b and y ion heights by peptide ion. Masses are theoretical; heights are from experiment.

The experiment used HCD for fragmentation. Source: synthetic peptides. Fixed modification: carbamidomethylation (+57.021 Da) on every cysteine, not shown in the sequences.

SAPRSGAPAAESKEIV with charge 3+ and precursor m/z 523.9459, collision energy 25
(118.09; 32) y1
(159.08; 22) b2
(231.17; 6) y2
(256.13; 1) b3
(278.65; 1) b6++
(314.16; 6) b7++
(352.69; 2) y6++
(360.21; 1) y3
(362.69; 46) b8++
(388.21; 10) y7++
(398.21; 40) b9++
(412.23; 1) b4
(433.73; 24) b10++
(472.26; 81) y9++
(488.31; 6) y4
(498.25; 8) b11++
(499.26; 1) b5
(507.78; 1) y10++
(541.76; 1) b12++
(556.28; 3) b6
(575.34; 30) y5
(605.81; 5) b13++
(627.32; 100) b7
(657.85; 1) y13++
(670.33; 74) b14++
(704.38; 32) y6
(706.38; 75) y14++
(724.37; 1) b8
(726.88; 63) b15++
(741.90; 1) y15++
(775.42; 34) y7
(795.41; 26) b9
(846.46; 15) y8
(866.45; 10) b10
(943.51; 3) y9
(995.49; 4) b11
(1082.52; 2) b12

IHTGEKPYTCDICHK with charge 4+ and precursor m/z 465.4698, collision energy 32
(147.11; 44) y1
(251.15; 100) b2
(279.15; 35) y4++
(284.17; 28) y2
(352.20; 12) b3
(398.51; 42) y9+++
(416.68; 12) y6++
(444.20; 86) y3
(463.74; 5) b8++
(467.20; 20) y7++
(503.23; 8) y12+++
(514.26; 6) b9++
(536.91; 22) y13+++
(538.26; 18) b5
(548.73; 23) y8++
(557.29; 29) y4
(582.60; 19) y14+++
(594.28; 6) b10++
(597.26; 59) y9++
(651.79; 8) b11++
(661.30; 12) y10++
(666.36; 7) b6
(672.31; 29) y5
(754.34; 13) y12++
(788.35; 3) b13++
(804.86; 5) y13++
(832.34; 26) y6
(933.39; 27) y7
(1096.46; 9) y8
(1193.51; 12) y9

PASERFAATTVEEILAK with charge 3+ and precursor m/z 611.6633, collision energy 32
(147.11; 60) y1
(169.10; 32) b2
(218.15; 42) y2
(331.23; 26) y3
(344.67; 6) b6++
(380.19; 28) b7++
(415.71; 37) b8++
(444.32; 9) y4
(516.76; 10) b10++
(573.36; 12) y5
(630.81; 12) b12++
(695.34; 40) b13++
(702.40; 68) y6
(759.38; 12) b7
(789.43; 9) y14++
(801.47; 36) y7
(830.42; 37) b8
(832.95; 83) y15++
(868.46; 100) y16++
(902.52; 34) y8
(931.46; 23) b9
(1032.51; 8) b10

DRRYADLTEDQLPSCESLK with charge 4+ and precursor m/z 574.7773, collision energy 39
(147.11; 38) y1
(260.20; 12) y2
(331.67; 6) b5++
(347.23; 7) y3
(389.19; 35) b6++
(410.70; 18) y7++
(445.73; 5) b7++
(476.27; 4) y4
(496.25; 8) b8++
(560.77; 29) b9++
(618.29; 100) b10++
(636.30; 6) y5
(682.32; 34) b11++
(723.33; 15) y6
(820.39; 40) y7